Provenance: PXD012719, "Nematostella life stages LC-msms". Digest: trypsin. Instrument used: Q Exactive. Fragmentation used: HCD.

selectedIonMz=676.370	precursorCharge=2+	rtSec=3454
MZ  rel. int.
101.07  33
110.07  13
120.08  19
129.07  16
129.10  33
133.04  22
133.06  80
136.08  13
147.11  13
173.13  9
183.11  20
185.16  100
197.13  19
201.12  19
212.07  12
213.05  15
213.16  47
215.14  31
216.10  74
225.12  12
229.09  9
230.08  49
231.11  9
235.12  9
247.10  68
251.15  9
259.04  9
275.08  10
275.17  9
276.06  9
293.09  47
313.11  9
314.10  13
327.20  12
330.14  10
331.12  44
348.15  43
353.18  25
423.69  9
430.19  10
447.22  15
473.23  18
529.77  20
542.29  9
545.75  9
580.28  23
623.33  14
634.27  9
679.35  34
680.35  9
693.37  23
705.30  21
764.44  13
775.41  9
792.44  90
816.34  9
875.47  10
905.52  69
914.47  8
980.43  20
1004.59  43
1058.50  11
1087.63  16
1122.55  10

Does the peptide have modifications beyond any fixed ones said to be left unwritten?
None to report.

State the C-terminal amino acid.
Asparagine [N].

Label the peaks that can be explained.
133.06 is y1+; 247.10 is y2+; 348.15 is y3+; 447.22 is y4+; 213.16 is b2+; 327.20 is b3+; 542.29 is b5+; 679.35 is b6+; 792.44 is b7+; 905.52 is b8+; 1004.59 is b9+; 229.09 is y2-H2O+; 230.08 is y2-NH3+; 330.14 is y3-H2O+; 331.12 is y3-NH3+; 430.19 is y4-NH3+; 1122.55 is y10-NH3+; 775.41 is b7-NH3+; 1087.63 is b10-H2O+; 185.16 is a2+; 764.44 is a7+; 173.13 is int(VT-CO); 183.11 is int(VT-H2O); 201.12 is int(VT); 216.10 is int(SQ); 251.15 is int(HL); 101.07 is immonium Q; 110.07 is immonium H

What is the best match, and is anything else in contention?
IVNSQHLIVTNN
Match confidence: 0.99

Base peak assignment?
Peak at m/z 185.16, assigned a2+: the first 2 residues (IV), charge 1+, minus CO.

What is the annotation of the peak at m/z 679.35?
Peak at m/z 679.35, assigned b6+: the first 6 residues (IVNSQH), charge 1+.

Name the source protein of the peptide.
Neuroglian (NEMVEDRAFT_v1g240518, A7RT95), residues 454 to 465.

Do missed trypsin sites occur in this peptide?
Missed sites: 0.